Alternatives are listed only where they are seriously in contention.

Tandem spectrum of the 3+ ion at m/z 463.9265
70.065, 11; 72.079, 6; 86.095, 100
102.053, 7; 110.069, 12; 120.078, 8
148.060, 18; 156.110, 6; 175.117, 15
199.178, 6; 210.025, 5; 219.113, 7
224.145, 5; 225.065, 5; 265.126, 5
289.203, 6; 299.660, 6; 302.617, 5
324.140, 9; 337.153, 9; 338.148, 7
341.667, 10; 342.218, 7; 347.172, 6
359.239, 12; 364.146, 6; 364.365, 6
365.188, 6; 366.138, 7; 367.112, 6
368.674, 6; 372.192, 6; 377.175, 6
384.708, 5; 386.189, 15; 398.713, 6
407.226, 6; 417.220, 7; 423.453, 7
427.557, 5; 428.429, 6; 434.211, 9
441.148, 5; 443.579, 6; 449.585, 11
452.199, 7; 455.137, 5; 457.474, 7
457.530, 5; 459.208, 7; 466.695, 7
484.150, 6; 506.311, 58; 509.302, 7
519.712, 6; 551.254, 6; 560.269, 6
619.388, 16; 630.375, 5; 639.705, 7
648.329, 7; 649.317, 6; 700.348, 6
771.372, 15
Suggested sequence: ERK[Carbamyl]ENALFALR (80%)
Measured neutral mass: 1388.758 Da
Fragment matches:
86.095 → imm(L/I)
506.311 → y4
619.388 → y5
771.372 → b6
386.189 → b6^2+
175.117 → y1
359.239 → y3
341.667 → b5-H2O^2+
120.078 → imm(F)
219.113 → int FA
102.053 → a1
342.218 → y3-NH3
700.348 → b5

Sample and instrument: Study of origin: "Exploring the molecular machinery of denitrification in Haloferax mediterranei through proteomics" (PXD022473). organism=Haloferax mediterranei ATCC 33500. Proteolysis was carried out with trypsin. Fragmentation technique: CID.